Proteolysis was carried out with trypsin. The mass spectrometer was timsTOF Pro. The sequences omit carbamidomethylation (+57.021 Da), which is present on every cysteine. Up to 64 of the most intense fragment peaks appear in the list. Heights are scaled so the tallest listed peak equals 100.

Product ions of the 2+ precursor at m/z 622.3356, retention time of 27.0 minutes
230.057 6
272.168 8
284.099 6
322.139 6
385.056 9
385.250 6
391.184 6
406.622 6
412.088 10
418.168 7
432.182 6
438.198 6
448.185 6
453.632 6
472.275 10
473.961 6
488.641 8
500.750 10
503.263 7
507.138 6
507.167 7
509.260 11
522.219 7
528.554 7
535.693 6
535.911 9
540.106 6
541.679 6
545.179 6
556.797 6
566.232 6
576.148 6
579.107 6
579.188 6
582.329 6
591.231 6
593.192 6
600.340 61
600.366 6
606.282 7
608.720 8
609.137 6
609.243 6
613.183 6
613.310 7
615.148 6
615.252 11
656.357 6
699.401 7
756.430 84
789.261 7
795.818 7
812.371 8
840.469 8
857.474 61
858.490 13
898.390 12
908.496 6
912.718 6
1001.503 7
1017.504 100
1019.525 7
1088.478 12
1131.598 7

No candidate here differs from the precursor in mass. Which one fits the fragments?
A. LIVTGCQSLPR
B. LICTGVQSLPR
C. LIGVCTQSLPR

B.

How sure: very high, 99%
Peaks accounted for: y_2 (272.168) | y_3 (385.250) | y_4 (472.275) | y_5 (600.340) | y_6 (699.401) | y_7 (756.430) | y_8 (857.474) | y_9 (1017.504) | y_9^2+ (509.260) | y_5-H2O (582.329) | y_9-NH3^2+ (500.750) | y_10-H2O^2+ (556.797) | CTGV internal (418.168)